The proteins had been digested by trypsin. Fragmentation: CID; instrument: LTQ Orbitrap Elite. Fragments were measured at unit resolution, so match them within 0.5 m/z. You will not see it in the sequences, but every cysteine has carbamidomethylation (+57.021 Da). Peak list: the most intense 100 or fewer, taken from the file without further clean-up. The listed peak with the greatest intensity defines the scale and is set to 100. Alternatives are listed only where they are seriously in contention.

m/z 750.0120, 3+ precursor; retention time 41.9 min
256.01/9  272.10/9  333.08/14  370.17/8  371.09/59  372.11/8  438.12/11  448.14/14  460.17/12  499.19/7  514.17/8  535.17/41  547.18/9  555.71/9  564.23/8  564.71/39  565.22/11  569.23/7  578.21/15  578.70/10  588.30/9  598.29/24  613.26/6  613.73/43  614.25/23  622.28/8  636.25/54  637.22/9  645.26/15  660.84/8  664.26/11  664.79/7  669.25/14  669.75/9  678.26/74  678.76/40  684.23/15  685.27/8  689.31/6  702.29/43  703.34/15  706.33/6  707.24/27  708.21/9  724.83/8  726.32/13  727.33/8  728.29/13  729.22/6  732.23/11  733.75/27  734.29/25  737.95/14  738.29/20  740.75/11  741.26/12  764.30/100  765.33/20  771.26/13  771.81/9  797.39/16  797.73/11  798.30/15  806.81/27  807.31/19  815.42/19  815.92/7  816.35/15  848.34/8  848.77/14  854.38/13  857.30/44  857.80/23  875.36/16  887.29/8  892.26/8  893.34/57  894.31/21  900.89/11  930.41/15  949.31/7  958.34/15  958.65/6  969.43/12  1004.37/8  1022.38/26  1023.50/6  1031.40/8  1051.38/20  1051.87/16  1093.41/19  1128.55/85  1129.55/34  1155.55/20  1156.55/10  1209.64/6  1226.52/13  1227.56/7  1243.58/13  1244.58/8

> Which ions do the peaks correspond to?
333.08 [y3+]; 370.17 [b4+]; 448.14 [y4+]; 499.19 [b5+]; 535.17 [y5+]; 547.18 [y11++]; 569.23 [b11-H2O++]; 578.21 [b11++]; 598.29 [b6+]; 613.73 [b12++]; 636.25 [y6+]; 637.22 [y6+ isotope]; 678.26 [b13++]; 707.24 [y7+]; 708.21 [y7+ isotope]; 726.32 [b7+]; 727.33 [b7+ isotope]; 764.30 [y8+]; 765.33 [y8+ isotope]; 771.26 [b15++]; 806.81 [b16++]; 854.38 [b8+]; 857.30 [b17++]; 875.36 [y17++ or y9-H2O+]; 893.34 [y9+]; 894.31 [y9+ isotope]; 900.89 [b18++]; 949.31 [b19-H2O++]; 958.34 [b19++]; 969.43 [b9+]; 1004.37 [y10-H2O+]; 1022.38 [y10+]; 1023.50 [y10+ isotope]; 1051.38 [b21++ or y21-H2O++]; 1093.41 [y11+]; 1155.55 [b11+]; 1156.55 [b11+ isotope]; 1226.52 [b12+]; 1227.56 [b12+ isotope]

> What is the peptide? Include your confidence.
KGLAEVQQDGEAEEGATSDGEK
Confidence in the match: very strong, 99%